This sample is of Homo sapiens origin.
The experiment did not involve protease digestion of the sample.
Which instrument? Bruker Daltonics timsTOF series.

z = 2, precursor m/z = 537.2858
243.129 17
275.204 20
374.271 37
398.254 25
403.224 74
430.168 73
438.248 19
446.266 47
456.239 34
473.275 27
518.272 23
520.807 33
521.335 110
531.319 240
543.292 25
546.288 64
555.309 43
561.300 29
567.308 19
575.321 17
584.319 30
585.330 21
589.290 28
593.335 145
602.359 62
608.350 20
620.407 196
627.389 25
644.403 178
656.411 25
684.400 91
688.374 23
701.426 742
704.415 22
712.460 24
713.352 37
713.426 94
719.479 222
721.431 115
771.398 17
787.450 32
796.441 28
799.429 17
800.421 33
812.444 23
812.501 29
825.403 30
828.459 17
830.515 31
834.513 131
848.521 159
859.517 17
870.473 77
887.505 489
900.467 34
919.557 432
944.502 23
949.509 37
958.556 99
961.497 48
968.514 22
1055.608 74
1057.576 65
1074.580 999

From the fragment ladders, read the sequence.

A neutral mass of 1072.557 Da follows from the precursor at m/z 537.2858 with charge 2+.

y ladder from the C-terminus, baseline water + proton = 19.018:
y? 403.224: +384.206 = a gap that this step does not resolve
y? 531.319: +128.095 = K
y? 644.403: +113.084 = L/I
y? 701.426: +57.023 = G
y? 887.505: +186.079 = W
y? 958.556: +71.051 = A
Gap from the last y ion to MH+: 115.01 = D

Putting the steps together: DAWGLK<384.206>. This is not a full sequence. L = Leu or Ile.

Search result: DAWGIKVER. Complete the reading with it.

VER weighs 384.212, for the gap of 384.206.
The peptide's calculated mass is 1072.567 Da.

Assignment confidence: near certain, 99%
Fragment annotation: y6+ 701.426, y7+ 887.505, y4+ 531.319, y5+ 644.403, y8+ 958.556, y6-NH3+ 684.400, y7-NH3+ 870.473, y3+ 403.224, b4+ 430.168, y5-NH3+ 627.389